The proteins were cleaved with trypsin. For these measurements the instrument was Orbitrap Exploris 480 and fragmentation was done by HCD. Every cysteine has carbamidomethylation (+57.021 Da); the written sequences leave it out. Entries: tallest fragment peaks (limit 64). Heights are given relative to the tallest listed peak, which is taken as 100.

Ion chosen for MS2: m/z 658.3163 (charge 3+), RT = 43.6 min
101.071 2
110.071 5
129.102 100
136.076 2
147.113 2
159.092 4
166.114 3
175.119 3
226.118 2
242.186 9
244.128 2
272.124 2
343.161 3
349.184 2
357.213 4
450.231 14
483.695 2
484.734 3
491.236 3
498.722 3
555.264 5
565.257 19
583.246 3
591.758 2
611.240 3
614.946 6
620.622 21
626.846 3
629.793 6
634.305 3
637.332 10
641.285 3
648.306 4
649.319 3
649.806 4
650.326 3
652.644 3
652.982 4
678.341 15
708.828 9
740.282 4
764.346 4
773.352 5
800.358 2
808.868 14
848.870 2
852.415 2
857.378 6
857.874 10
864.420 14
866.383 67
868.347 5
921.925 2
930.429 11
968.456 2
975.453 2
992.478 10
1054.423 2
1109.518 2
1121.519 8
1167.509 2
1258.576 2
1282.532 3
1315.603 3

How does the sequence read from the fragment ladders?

With a charge of 3+, the precursor at m/z 658.3163 amounts to 1971.927 Da as a neutral molecule.

Reading from the C-terminal end, the y series starts at water plus a proton (19.018):
y1 175.119: +156.101 = R
y3 349.184: +174.065 = a mass that would fit S + S
y4 450.231: +101.047 = T
y5 565.257: +115.026 = D
y6 678.341: +113.084 = L/I
y7 864.420: +186.079 = W
y8 992.478: +128.058 = Q
y9 1121.519: +129.041 = E
y10 1258.576: +137.057 = H
y11 1315.603: +57.027 = G
Interval from the last y ion to the full peptide (MH+): 657.33 = an unresolved gap

b ions read from the N-terminal end; the starting point is a proton (1.007):
b2 242.186: +241.179 = possibly K + L/I (order not shown)
b3 357.213: +115.027 = D
b ion 852.415: +495.202 = an unresolved gap
b ion 1109.518: +257.103 = possibly A + W, or C(+57.02) + P, or E + Q (order not shown)

Joining the ladders at b 357.213 and y 1315.603: 301.13 = possibly D + W (order not shown)

That gives <241.179>D<301.13>GHEQWLDT<174.065>R; these steps do not settle the rest. I and L are not distinguished.

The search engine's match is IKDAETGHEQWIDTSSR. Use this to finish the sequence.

241.179 = IK (calculated 241.179)
301.13 = AET (calculated 301.127)
174.065 = SS (calculated 174.064)
Peptide mass: 1971.929 Da (calculated).

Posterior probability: 99%
Fragment matches:
- 101.071: imm Q
- 110.071: imm H
- 159.092: imm W
- 175.119: y1
- 242.186: b2
- 244.128: int KD
- 349.184: y3
- 357.213: b3
- 450.231: y4
- 491.236: b9(2+)
- 555.264: b10(2+)
- 565.257: y5
- 620.622: y16(3+)
- 629.793: y10(2+)
- 648.306: b11(2+)
- 652.644: precursor-NH3(3+)
- 652.982: precursor-NH3(3+) isotope
- 678.341: y6
- 708.828: y12(2+)
- 764.346: y13-H2O(2+)
- 773.352: y13(2+)
- 800.358: y14-NH3(2+)
- 808.868: y14(2+)
- 852.415: b8
- 857.378: y15-H2O(2+)
- 857.874: y15-NH3(2+)
- 864.420: y7
- 866.383: y15(2+)
- 930.429: y16(2+)
- 975.453: y8-NH3
- 992.478: y8
- 1109.518: b10
- 1121.519: y9
- 1258.576: y10
- 1315.603: y11